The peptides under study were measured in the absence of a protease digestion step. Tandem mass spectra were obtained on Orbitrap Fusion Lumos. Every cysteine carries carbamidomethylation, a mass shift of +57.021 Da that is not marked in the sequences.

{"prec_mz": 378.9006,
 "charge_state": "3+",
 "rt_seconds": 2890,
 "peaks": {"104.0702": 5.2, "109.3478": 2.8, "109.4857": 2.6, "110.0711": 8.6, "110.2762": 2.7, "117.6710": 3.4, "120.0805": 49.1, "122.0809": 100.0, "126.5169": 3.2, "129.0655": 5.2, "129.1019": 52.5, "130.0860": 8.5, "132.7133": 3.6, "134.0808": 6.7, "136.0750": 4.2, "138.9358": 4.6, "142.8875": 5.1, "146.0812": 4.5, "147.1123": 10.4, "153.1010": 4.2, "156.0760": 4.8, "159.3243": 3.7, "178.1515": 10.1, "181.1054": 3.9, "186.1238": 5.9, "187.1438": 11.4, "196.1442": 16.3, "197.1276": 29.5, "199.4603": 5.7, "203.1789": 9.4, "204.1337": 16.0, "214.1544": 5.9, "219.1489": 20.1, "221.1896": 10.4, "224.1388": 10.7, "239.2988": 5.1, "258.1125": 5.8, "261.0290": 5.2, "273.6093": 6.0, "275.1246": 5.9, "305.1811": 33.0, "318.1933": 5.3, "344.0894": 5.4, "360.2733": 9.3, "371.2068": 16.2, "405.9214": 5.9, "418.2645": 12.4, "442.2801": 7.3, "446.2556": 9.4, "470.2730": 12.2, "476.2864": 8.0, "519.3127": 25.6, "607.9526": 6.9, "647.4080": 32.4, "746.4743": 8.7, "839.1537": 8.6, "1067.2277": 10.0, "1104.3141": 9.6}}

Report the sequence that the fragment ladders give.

Taking the precursor at m/z 378.9006 with its charge of 3+, we get a neutral mass of 1133.680 Da.

The y series goes from the C-terminus, and its starting value is water plus a proton (19.018):
y1 147.1123: +128.0945 = K
y2 204.1337: +57.0214 = G
y3 305.1811: +101.0474 = T
y4 418.2645: +113.0834 = L/I
y5 519.3127: +101.0482 = T
y6 647.4080: +128.0953 = K
y7 746.4743: +99.0663 = V
Beyond the last y ion, up to the whole peptide (MH+): 388.21 = residues left unassigned

These steps get as far as <gap 388.21>VKTLTGK, leaving the gaps open. L = Leu or Ile.

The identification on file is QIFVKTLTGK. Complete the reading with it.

QIF weighs 388.211, for the gap of 388.21.
Whole peptide: calculated 1133.681 Da, measured 1133.680.

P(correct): 0.99
Labelled peaks:
- y1-H2O, 129.1019
- immonium F, 120.0805
- y3, 305.1811
- y6, 647.4080
- y5, 519.3127
- b3-H2O, 371.2068
- y2, 204.1337
- y4, 418.2645
- b4-H2O, 470.2730
- b2-H2O, 224.1388
- y1, 147.1123
- y7, 746.4743
- y1-NH3, 130.0860
- int. FVKT, 476.2864
- a2, 214.1544
- y2-H2O, 186.1238